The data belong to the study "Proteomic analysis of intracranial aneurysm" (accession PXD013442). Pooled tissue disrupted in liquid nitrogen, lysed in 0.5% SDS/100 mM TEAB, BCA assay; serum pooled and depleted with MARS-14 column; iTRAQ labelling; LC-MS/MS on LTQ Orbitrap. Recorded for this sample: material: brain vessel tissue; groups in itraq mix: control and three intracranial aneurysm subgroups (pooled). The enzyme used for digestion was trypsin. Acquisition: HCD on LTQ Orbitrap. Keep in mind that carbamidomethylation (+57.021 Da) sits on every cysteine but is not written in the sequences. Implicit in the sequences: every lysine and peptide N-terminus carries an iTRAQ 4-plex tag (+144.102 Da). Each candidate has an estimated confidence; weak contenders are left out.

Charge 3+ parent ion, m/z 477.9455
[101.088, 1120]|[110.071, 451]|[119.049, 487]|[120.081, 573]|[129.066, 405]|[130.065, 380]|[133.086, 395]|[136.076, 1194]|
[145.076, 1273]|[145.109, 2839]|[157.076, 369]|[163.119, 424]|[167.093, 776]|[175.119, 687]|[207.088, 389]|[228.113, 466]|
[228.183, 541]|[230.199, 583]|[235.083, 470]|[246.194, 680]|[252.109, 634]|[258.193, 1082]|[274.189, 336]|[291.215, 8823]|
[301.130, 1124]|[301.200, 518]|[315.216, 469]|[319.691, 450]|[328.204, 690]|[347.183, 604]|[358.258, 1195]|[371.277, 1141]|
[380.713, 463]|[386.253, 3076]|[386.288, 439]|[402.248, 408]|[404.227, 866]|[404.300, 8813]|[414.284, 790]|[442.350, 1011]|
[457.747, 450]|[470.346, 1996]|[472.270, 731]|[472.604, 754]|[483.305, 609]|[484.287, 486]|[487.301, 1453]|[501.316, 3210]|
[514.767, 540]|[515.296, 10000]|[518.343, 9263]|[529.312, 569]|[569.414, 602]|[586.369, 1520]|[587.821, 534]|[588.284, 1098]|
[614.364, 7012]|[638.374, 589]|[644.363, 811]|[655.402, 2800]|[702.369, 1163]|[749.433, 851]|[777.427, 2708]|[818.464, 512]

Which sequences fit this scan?
IGAEVYHNLK
Assignment confidence: very strong

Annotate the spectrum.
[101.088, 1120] ?|[110.071, 451] immonium H|[119.049, 487] ?|[120.081, 573] ?|[129.066, 405] internal GA|[130.065, 380] ?|[133.086, 395] ?|[136.076, 1194] immonium Y|
[145.076, 1273] ?|[145.109, 2839] cleaved tag|[157.076, 369] ?|[163.119, 424] ?|[167.093, 776] ?|[175.119, 687] ?|[207.088, 389] ?|[228.113, 466] ?|
[228.183, 541] ?|[230.199, 583] a1|[235.083, 470] ?|[246.194, 680] ?|[252.109, 634] internal HN|[258.193, 1082] b1|[274.189, 336] y1-NH3|[291.215, 8823] y1|
[301.130, 1124] internal YH|[301.200, 518] ?|[315.216, 469] b2|[319.691, 450] y4-NH3++|[328.204, 690] y4++|[347.183, 604] ?|[358.258, 1195] a3|[371.277, 1141] ?|
[380.713, 463] ?|[386.253, 3076] b3|[386.288, 439] y2-H2O|[402.248, 408] ?|[404.227, 866] ?|[404.300, 8813] y2|[414.284, 790] ?|[442.350, 1011] ?|
[457.747, 450] b7++|[470.346, 1996] ?|[472.270, 731] prec-NH3+++|[472.604, 754] prec-NH3+++ M+1|[483.305, 609] ?|[484.287, 486] ?|[487.301, 1453] a4|[501.316, 3210] y3-NH3|
[514.767, 540] b8++|[515.296, 10000] b4|[518.343, 9263] y3|[529.312, 569] ?|[569.414, 602] ?|[586.369, 1520] a5|[587.821, 534] y9++|[588.284, 1098] ?|
[614.364, 7012] b5|[638.374, 589] y4-NH3|[644.363, 811] ?|[655.402, 2800] y4|[702.369, 1163] ?|[749.433, 851] a6|[777.427, 2708] b6|[818.464, 512] y5